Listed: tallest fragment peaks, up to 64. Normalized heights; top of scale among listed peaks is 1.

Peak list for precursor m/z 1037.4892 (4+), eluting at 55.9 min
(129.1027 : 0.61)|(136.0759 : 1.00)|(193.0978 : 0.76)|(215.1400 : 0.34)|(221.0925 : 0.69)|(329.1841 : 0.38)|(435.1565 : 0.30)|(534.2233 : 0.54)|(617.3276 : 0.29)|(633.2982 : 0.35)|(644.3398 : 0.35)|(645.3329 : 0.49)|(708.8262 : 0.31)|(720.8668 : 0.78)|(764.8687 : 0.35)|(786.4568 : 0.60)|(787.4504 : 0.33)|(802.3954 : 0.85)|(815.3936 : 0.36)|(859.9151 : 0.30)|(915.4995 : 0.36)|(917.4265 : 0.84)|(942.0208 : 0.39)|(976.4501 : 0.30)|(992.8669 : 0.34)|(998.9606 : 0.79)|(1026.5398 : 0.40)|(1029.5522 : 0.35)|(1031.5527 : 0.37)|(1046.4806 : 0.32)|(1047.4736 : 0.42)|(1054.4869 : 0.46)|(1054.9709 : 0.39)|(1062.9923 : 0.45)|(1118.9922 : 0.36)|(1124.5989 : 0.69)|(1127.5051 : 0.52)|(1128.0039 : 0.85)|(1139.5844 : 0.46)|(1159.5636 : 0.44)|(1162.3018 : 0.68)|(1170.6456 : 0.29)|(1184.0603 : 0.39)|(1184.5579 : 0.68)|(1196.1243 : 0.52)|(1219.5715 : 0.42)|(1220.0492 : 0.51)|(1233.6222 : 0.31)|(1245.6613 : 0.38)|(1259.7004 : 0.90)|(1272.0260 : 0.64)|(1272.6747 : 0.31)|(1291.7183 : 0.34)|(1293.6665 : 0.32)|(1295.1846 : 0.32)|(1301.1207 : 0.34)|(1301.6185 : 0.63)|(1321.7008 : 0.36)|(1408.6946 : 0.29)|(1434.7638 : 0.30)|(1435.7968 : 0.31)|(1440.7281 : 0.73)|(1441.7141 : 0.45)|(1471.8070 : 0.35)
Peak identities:
917.4265 y8
1046.4806 y9 +E
1159.5636 y10 +L
1440.7281 y13 +PAL
720.8668 y13++
802.3954 y14++ +Y
859.9151 y15++ +D
998.9606 y17++ +YD
1062.9923 y18++ +Q
1127.5051 y19++ +E
1184.0603 y20++ +L
1219.5715 y21++ +A
1301.1207 y22++ +Y
435.1565 b4
534.2233 b5 +V
633.2982 b6 +V
976.4501 b9 +EDV
1047.4736 b10 +A
1054.4869 y18-NH3++
1118.9922 y19-NH3++
136.0759 immonium Y
1128.0039 y19++ isotope
1184.5579 y20++ isotope
1301.6185 y22++ isotope
Candidate: ATM(ox)DVVEDVAGEVTLYALEQYDDYPALLED(me)HFGGSQR
ID confidence: unlikely, 25%
Other contenders: ATM(ox)DVVEDVAGEVTLYALEQYDDYPALLE(me)DHFGGSQR (unlikely, 10%)
The peaks do not settle the modification site.
Observed mass: 4145.928 Da

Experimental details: Species in the dataset: Nitratidesulfovibrio vulgaris str. Hildenborough and Methanococcus maripaludis S2. Sample conditions: treatment: monoculture; material: whole cells; medium: CCMA medium, anaerobic, 37 °C; time: stationary phase. The protein sample was treated with trypsin for digestion. Data were collected with HCD fragmentation on Orbitrap Exploris 480.